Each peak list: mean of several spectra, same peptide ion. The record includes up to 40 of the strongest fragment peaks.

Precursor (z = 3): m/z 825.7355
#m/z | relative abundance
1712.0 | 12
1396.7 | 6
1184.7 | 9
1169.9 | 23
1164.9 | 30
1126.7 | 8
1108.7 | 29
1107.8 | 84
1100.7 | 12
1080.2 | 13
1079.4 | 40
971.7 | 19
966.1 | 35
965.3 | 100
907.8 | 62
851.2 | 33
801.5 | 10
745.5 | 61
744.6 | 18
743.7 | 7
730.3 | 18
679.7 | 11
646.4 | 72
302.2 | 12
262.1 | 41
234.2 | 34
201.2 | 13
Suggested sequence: M(+15.99)NGDIDLEDRAEELLVSLDPSK (confident, 99%)
Explained intensity: 78%; Bond coverage: 11 of 21; Order not fixed by the main ion series: D4-I5, E8-E12, S17-P20, S21-K22
Peak labels: y(2) (234.2), b(2) (262.1), b(3)-NH3 (302.2), y(6) (646.4), b(12)-H2O^2+ or b(12)-NH3^2+ (679.7), b(13)-H2O^2+ (743.7), b(13)-NH3^2+ (744.6), y(7) (745.5), y(15)^2+ (851.2), y(16)^2+ (907.8), y(17)^2+ (965.3), y(9) (971.7), y(19)^2+ (1079.4), y(10) (1100.7), y(20)^2+ (1107.8), y(21)^2+ (1164.9)

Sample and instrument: The sample under study is from Zea mays. Fragmentation was done with HCD. Fragments were measured at unit resolution, so match them within 0.5 m/z.